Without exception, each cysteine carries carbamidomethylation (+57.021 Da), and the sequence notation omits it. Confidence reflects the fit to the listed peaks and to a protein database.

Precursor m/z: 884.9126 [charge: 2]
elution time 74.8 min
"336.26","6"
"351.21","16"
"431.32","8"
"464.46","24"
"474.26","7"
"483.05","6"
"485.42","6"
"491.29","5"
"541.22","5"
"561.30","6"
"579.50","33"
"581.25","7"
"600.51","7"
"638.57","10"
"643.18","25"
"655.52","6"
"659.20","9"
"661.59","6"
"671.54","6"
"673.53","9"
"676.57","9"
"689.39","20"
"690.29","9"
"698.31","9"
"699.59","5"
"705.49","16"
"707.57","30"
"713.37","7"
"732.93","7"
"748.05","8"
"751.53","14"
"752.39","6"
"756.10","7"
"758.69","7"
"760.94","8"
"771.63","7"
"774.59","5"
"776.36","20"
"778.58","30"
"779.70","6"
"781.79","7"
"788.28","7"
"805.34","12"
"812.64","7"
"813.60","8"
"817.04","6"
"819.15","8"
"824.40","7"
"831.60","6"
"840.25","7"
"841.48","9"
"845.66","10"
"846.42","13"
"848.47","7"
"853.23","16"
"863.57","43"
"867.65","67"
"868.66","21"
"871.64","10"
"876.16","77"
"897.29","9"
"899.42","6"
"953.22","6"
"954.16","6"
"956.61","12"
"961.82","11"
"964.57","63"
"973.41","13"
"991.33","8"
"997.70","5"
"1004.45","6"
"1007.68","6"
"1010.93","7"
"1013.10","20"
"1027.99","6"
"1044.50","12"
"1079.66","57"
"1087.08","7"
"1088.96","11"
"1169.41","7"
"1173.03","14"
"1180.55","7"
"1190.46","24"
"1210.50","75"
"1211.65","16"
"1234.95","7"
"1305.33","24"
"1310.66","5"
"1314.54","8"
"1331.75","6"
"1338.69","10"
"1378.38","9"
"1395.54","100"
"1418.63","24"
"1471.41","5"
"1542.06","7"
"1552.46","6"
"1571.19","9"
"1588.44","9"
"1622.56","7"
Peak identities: 351.21 [y3 +GLR[Label:13C(6)]], 464.46 [y4 +L], 579.50 [y5 +D], 707.57 [y6 +Q], 778.58 [y7 +A], 964.57 [y8 +W], 483.05 [y8++], 1079.66 [y9 +D], 1210.50 [y10 +M], 1338.69 [y11 +Q], 1395.54 [y12 +G], 698.31 [y12++], 748.05 [y13++ +V], 776.36 [y14++ +G], 431.32 [b5], 805.34 [b8 +QMD], 991.33 [b9 +W], 1190.46 [b11 +AQ], 1305.33 [b12 +D], 1418.63 [b13 +L], 561.30 [y5-H2O], 541.22 [b6-H2O], 788.28 [b8-NH3], 973.41 [b9-H2O], 1044.50 [b10-H2O], 689.39 [y6-H2O or y12-H2O++], 876.16 [precursor-H2O++], 779.70 [y7 isotope], 1211.65 [y10 isotope]
Hits:
* GCGVGQMDWAQDLGLR[Label:13C(6)] (99%)
PTMs: a heavy SILAC label on R16; Elemental formula: C67[13C]6H115N23O24S2; Precursor error: -1.2 ppm; Explained intensity: 52%; From protein: 182 kDa tankyrase-1-binding protein (Tnks1bp1, P58871); Stretches of unproven order: G1-C2, G14-R16

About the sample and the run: The material is from Mus musculus. The sample: strain: TtT/GF; material: cultured cells; silac mix: vehicle (light) and SB431542 TGFβ receptor I inhibitor (heavy); fraction: fraction 2. The proteins were cleaved with trypsin. Measurements were performed with LTQ Orbitrap as the instrument. MS2 resolution: low (0.5 m/z tolerance).